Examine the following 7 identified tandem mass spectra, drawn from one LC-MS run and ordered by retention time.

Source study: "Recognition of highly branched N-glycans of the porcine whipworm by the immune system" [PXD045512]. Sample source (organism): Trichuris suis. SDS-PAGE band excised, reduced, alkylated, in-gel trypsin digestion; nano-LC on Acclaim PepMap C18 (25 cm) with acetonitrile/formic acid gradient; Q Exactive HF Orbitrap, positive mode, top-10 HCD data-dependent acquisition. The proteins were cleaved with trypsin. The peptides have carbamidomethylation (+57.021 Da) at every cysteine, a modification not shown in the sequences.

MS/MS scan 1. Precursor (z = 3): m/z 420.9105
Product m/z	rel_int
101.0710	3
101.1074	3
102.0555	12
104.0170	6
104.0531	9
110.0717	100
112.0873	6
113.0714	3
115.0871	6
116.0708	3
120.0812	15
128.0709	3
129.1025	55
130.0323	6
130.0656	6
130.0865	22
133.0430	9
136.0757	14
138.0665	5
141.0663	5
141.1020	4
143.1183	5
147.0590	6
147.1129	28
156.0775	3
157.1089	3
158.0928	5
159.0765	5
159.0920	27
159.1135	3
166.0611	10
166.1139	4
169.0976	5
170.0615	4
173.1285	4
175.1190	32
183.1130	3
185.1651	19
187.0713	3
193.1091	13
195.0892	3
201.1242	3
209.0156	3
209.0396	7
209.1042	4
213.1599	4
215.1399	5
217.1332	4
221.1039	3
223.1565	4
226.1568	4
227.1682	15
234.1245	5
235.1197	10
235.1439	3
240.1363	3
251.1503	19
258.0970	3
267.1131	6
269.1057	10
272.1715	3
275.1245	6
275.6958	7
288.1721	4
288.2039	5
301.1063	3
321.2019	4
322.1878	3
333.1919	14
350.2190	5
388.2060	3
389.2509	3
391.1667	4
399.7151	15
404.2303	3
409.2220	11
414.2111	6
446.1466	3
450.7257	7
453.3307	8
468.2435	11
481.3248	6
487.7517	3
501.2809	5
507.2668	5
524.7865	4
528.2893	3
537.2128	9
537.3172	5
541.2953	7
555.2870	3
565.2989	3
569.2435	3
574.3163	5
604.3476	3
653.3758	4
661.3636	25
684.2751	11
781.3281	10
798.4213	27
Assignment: IVLHHGSQTLR (0.99)
Error: -0.1 ppm
Matched intensity: 32%
Fragment matches:
m/z 101.0710: immonium Q
m/z 110.0717: immonium H
m/z 112.0873: immonium R-NH3
m/z 157.1089: y1-H2O
m/z 158.0928: y1-NH3
m/z 175.1190: y1
m/z 185.1651: a2
m/z 213.1599: b2
m/z 288.2039: y2
m/z 350.2190: VLH internal
m/z 389.2509: y3
m/z 399.7151: y7++
m/z 468.2435: y8++
m/z 524.7865: y9++
m/z 574.3163: y10++
m/z 604.3476: y5
m/z 661.3636: y6
m/z 798.4213: y7

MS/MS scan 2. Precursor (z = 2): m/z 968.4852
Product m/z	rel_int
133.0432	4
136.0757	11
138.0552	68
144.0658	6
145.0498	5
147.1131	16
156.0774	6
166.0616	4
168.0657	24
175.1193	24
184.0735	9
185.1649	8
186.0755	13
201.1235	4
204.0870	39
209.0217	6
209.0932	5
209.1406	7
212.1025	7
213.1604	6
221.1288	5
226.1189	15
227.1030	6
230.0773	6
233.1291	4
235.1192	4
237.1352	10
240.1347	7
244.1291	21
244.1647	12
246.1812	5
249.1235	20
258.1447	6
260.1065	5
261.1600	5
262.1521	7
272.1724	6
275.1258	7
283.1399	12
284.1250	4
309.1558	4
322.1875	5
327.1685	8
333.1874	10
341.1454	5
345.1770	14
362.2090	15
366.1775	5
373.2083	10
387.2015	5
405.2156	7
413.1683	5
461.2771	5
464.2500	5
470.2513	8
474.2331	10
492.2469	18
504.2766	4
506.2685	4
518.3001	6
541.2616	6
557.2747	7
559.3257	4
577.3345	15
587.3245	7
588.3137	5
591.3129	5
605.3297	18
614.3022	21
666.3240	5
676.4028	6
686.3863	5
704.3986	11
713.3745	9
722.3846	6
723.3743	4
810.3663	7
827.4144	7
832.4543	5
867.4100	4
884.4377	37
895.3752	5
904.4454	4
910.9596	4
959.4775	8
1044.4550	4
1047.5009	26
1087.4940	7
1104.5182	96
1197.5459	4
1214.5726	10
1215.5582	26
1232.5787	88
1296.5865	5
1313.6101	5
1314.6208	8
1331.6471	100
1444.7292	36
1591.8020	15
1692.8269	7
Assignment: DKTFIVQGYGNVGSHASR (0.99)
Error: -2.1 ppm
Matched intensity: 65%
Fragment matches:
m/z 136.0757: immonium Y
m/z 175.1193: y1
m/z 185.1649: IV-CO internal
m/z 213.1604: IV internal
m/z 221.1288: TF-CO internal
m/z 226.1189: b2-H2O
m/z 227.1030: b2-NH3
m/z 244.1291: b2
m/z 249.1235: TF internal
m/z 261.1600: FI internal
m/z 262.1521: y2
m/z 327.1685: b3-H2O
m/z 333.1874: y3
m/z 345.1770: b3
m/z 362.2090: TFI internal
m/z 461.2771: TFIV internal
m/z 464.2500: a4
m/z 470.2513: y4
m/z 474.2331: b4-H2O
m/z 492.2469: b4
m/z 557.2747: y5
m/z 577.3345: a5
m/z 587.3245: b5-H2O
m/z 605.3297: b5
m/z 614.3022: y6
m/z 666.3240: y13++
m/z 676.4028: a6
m/z 686.3863: b6-H2O
m/z 704.3986: b6
m/z 713.3745: y7
m/z 827.4144: y8
m/z 832.4543: b7
m/z 867.4100: y9-NH3
m/z 884.4377: y9
m/z 959.4775: p-H2O++
m/z 1047.5009: y10
m/z 1087.4940: y11-NH3
m/z 1104.5182: y11
m/z 1214.5726: y12-H2O
m/z 1215.5582: y12-NH3
m/z 1232.5787: y12
m/z 1314.6208: y13-NH3
m/z 1331.6471: y13
m/z 1444.7292: y14
m/z 1591.8020: y15
m/z 1692.8269: y16

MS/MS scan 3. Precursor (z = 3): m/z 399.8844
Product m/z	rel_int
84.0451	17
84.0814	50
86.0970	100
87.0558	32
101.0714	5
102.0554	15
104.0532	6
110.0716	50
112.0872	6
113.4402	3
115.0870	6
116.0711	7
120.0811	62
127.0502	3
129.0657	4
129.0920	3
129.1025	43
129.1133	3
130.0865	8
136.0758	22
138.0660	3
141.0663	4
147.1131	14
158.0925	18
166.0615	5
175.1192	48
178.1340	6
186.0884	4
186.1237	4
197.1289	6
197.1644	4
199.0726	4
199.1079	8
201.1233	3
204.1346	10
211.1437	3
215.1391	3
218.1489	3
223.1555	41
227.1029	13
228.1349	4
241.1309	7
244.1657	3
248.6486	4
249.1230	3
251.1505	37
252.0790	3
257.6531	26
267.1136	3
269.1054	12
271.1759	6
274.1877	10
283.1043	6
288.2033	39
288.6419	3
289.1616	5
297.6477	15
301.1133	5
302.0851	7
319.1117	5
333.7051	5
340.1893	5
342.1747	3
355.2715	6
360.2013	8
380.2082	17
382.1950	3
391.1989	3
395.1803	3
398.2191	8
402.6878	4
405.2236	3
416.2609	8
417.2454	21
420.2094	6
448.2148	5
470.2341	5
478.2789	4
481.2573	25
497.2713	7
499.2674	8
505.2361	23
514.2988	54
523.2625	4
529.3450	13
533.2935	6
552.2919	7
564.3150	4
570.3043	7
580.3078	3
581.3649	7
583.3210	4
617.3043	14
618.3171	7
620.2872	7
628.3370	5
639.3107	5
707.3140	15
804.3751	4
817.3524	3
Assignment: HIFTANPELR (0.99)
Error: +1.0 ppm
Matched intensity: 59%
Fragment matches:
m/z 84.0451: immonium E-H2O
m/z 86.0970: immonium L/I
m/z 87.0558: immonium N
m/z 102.0554: immonium E
m/z 110.0716: immonium H
m/z 112.0872: immonium R-NH3
m/z 120.0811: immonium F
m/z 129.1133: immonium R
m/z 158.0925: y1-NH3
m/z 175.1192: y1
m/z 186.0884: AN internal
m/z 199.1079: PE-CO internal
m/z 223.1555: a2
m/z 227.1029: PE internal
m/z 241.1309: b4-H2O++
m/z 248.6486: y4-H2O++
m/z 249.1230: FT internal
m/z 251.1505: b2
m/z 257.6531: y4++
m/z 271.1759: y2-NH3
m/z 288.2033: y2
m/z 340.1893: PEL internal
m/z 380.2082: b3-H2O
m/z 382.1950: b7-H2O++
m/z 398.2191: b3
m/z 417.2454: y3
m/z 481.2573: b4-H2O
m/z 497.2713: y4-NH3
m/z 499.2674: b4
m/z 514.2988: y4
m/z 552.2919: b5-H2O
m/z 570.3043: b5
m/z 628.3370: y5

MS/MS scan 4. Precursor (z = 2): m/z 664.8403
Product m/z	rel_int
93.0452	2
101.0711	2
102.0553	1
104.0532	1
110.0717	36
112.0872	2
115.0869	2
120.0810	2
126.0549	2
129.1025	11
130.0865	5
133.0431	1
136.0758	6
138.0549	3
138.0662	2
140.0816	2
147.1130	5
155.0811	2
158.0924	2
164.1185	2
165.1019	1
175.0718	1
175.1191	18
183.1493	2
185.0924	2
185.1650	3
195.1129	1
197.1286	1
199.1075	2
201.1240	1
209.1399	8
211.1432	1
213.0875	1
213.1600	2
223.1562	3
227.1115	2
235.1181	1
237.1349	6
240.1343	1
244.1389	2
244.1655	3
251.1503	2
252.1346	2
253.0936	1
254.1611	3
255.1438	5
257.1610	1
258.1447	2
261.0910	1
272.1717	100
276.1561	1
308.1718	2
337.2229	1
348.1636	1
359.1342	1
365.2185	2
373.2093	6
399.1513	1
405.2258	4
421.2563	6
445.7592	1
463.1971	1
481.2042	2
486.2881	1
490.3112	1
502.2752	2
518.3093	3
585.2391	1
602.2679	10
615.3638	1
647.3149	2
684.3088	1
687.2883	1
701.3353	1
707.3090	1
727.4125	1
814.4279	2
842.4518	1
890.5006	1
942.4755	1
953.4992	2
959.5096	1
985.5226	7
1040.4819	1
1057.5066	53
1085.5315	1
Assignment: SRGWDVLQDPR (0.99)
Error: +2.1 ppm
Matched intensity: 55%
Fragment matches:
m/z 101.0711: immonium Q
m/z 112.0872: immonium R-NH3
m/z 158.0924: y1-NH3
m/z 175.1191: y1
m/z 185.0924: DP-CO internal
m/z 185.1650: VL-CO internal
m/z 213.0875: DP internal
m/z 213.1600: VL internal
m/z 227.1115: b2-NH3
m/z 244.1389: b2
m/z 254.1611: y2-H2O
m/z 255.1438: y2-NH3
m/z 272.1717: y2
m/z 359.1342: GWD internal
m/z 585.2391: b5-NH3
m/z 602.2679: b5
m/z 684.3088: b6-NH3
m/z 701.3353: b6
m/z 727.4125: y6
m/z 814.4279: b7
m/z 842.4518: y7
m/z 942.4755: b8
m/z 1040.4819: b9-NH3
m/z 1057.5066: b9
m/z 1085.5315: y9

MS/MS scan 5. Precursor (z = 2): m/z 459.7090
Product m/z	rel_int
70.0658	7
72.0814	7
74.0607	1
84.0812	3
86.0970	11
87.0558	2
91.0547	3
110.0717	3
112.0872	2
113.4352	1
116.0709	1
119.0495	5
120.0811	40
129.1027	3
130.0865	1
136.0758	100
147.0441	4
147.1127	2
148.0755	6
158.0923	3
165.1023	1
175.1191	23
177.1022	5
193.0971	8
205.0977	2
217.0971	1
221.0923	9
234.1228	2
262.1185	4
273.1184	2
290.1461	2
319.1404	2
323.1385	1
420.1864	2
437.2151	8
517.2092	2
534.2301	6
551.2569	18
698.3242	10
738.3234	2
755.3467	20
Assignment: YGFNFDR (0.99)
Error: +0.3 ppm
Matched intensity: 81%
Fragment matches:
m/z 87.0558: immonium N
m/z 112.0872: immonium R-NH3
m/z 120.0811: immonium F
m/z 136.0758: immonium Y
m/z 158.0923: y1-NH3
m/z 175.1191: y1
m/z 177.1022: GF-CO internal
m/z 193.0971: a2
m/z 205.0977: GF internal
m/z 221.0923: b2
m/z 234.1228: FN-CO internal
m/z 262.1185: FN internal
m/z 273.1184: y2-NH3
m/z 290.1461: y2
m/z 319.1404: GFN internal
m/z 420.1864: y3-NH3
m/z 437.2151: y3
m/z 534.2301: y4-NH3
m/z 551.2569: y4
m/z 698.3242: y5
m/z 738.3234: y6-NH3
m/z 755.3467: y6

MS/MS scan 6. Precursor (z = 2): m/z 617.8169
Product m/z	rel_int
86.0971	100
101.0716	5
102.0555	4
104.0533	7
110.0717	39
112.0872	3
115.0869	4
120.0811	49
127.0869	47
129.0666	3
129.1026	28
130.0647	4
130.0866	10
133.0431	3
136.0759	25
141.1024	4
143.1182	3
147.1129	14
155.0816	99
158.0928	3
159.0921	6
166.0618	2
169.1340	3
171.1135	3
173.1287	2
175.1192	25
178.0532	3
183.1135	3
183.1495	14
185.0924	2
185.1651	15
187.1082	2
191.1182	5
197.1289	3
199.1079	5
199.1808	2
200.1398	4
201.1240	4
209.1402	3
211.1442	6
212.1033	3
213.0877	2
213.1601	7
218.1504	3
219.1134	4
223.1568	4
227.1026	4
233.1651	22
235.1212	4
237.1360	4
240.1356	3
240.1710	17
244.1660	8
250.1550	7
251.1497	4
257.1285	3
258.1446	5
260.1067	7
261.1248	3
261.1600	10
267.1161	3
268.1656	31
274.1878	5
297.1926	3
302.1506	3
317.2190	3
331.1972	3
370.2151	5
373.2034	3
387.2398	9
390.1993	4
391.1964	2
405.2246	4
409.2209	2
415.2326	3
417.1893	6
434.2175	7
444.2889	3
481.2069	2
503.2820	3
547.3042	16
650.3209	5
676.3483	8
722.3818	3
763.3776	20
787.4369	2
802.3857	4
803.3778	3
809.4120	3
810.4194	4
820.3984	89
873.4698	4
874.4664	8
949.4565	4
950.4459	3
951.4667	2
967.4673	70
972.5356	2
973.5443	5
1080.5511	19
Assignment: GPLFGSEICVR (0.99)
Error: +1.3 ppm
Matched intensity: 67%
Fragment matches:
m/z 86.0971: immonium L/I
m/z 102.0555: immonium E
m/z 112.0872: immonium R-NH3
m/z 120.0811: immonium F
m/z 127.0869: a2
m/z 133.0431: immonium C(cam)
m/z 155.0816: b2
m/z 158.0928: y1-NH3
m/z 175.1192: y1
m/z 183.1495: PL-CO internal
m/z 211.1442: PL internal
m/z 233.1651: LF-CO internal
m/z 240.1710: a3
m/z 250.1550: b3-H2O
m/z 260.1067: CV internal
m/z 261.1600: LF internal
m/z 268.1656: b3
m/z 274.1878: y2
m/z 387.2398: a4
m/z 415.2326: b4
m/z 417.1893: y3-NH3
m/z 434.2175: y3
m/z 547.3042: y4
m/z 676.3483: y5
m/z 763.3776: y6
m/z 802.3857: y7-H2O
m/z 803.3778: y7-NH3
m/z 820.3984: y7
m/z 949.4565: y8-H2O
m/z 950.4459: y8-NH3
m/z 967.4673: y8
m/z 1080.5511: y9

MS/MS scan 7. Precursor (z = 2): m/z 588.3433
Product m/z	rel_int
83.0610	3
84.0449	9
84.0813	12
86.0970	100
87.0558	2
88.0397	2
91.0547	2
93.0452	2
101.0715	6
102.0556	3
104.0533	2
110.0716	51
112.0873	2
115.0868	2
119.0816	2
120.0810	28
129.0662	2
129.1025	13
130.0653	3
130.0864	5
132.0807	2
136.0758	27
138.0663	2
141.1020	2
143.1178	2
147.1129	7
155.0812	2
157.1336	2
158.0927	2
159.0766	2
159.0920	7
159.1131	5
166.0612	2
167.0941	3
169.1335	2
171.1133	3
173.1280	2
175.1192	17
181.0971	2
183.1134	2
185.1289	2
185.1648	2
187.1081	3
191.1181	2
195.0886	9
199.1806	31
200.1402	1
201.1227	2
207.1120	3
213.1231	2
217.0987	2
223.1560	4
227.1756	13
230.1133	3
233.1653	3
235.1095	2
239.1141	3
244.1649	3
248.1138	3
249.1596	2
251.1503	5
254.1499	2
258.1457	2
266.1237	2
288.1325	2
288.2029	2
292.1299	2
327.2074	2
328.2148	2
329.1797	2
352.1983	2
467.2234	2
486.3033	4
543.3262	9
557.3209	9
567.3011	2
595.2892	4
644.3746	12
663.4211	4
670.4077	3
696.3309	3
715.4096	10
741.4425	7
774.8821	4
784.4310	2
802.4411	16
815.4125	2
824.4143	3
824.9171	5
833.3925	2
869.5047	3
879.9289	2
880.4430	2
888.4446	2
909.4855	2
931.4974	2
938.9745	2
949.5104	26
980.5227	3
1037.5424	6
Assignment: LIFSATGPLTR (0.99)
Error: +0.9 ppm
Matched intensity: 47%
Fragment matches:
m/z 86.0970: immonium L/I
m/z 112.0873: immonium R-NH3
m/z 120.0810: immonium F
m/z 155.0812: GP internal
m/z 158.0927: y1-NH3
m/z 159.0766: SA internal
m/z 175.1192: y1
m/z 199.1806: a2
m/z 207.1120: FS-CO internal
m/z 217.0987: FS-H2O internal
m/z 227.1756: b2
m/z 230.1133: ATG internal
m/z 235.1095: FS internal
m/z 486.3033: y4
m/z 543.3262: y5
m/z 644.3746: y6
m/z 715.4096: y7
m/z 784.4310: y8-H2O
m/z 802.4411: y8
m/z 931.4974: y9-H2O
m/z 949.5104: y9
Further peaks fit a co-eluting peptide: SGYQALPWVR (2+, m/z 588.81): y4 557.3209, y5 670.4077, y6 741.4425, y7 869.5047